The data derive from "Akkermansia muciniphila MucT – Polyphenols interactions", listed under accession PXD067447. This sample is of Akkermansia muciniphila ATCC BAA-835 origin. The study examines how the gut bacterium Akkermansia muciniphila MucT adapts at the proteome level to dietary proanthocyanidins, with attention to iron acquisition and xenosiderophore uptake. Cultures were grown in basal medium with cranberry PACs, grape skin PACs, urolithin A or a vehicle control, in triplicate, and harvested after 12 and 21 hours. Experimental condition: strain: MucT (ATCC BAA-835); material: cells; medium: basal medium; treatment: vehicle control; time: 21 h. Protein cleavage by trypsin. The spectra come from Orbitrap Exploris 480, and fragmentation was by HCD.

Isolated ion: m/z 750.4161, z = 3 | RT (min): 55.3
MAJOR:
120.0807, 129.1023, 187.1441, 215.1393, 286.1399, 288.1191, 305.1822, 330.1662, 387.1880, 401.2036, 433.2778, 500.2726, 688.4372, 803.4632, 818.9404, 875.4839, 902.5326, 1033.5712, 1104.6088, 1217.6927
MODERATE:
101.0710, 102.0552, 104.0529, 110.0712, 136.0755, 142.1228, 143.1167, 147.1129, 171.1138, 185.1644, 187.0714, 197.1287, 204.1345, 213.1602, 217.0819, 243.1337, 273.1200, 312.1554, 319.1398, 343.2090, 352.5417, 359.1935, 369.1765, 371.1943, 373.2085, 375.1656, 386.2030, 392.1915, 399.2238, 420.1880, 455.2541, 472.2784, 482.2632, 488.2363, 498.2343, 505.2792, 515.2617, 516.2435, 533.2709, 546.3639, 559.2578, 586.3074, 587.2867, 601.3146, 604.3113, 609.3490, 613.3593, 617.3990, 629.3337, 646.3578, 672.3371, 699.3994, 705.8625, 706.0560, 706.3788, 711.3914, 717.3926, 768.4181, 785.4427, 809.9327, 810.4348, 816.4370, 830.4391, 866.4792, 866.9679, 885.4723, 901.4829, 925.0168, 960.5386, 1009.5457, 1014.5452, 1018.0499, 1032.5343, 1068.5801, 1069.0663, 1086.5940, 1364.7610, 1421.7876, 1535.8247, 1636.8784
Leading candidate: ITDAVITNGFLAMVDAAIKTGK [99%]
Precursor error: +5.7 ppm; Backbone bonds with an ion: 21 of 21; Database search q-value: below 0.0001; Taxon: Akkermansia muciniphila; Residues the ladder does not order: none
Matched peaks: 104.0529 imm(M); 120.0807 imm(F); 129.1023 y1-H2O; 143.1167 AV-CO internal; 147.1129 y1; 171.1138 AV internal; 185.1644 VI-CO internal; 187.0714 DA internal; 187.1441 a2; 197.1287 b2-H2O; 204.1345 y2; 213.1602 VI internal; 215.1393 b2; 217.0819 TD internal; 273.1200 TNG internal; 286.1399 DAV internal; 288.1191 TDA internal; 305.1822 y3; 312.1554 b3-H2O; 319.1398 NGF internal; 330.1662 b3; 371.1943 DAAI internal; 373.2085 a4; 386.2030 ITNG internal; 387.1880 TDAV internal; 399.2238 DAVI internal; 401.2036 b4; 420.1880 TNGF internal; 433.2778 y4; 472.2784 a5; 482.2632 b5-H2O; 500.2726 b5; 546.3639 y5; 609.3490 y12 2+; 613.3593 b6; 617.3990 y6; 688.4372 y7; 711.3914 y14 2+; 768.4181 y15 2+; 803.4632 y8; 809.9327 y16-H2O 2+; 810.4348 b8-H2O; 818.9404 y16 2+; 866.4792 y17-H2O 2+; 866.9679 y17-NH3 2+; 875.4839 y17 2+; 885.4723 b9; 902.5326 y9; 925.0168 y18 2+; 960.5386 y19 2+; 1009.5457 y20-NH3 2+; 1018.0499 y20 2+; 1032.5343 b10; 1033.5712 y10; 1068.5801 y21 2+; 1086.5940 y11-H2O; 1104.6088 y11; 1217.6927 y12; 1364.7610 y13; 1421.7876 y14; 1535.8247 y15; 1636.8784 y16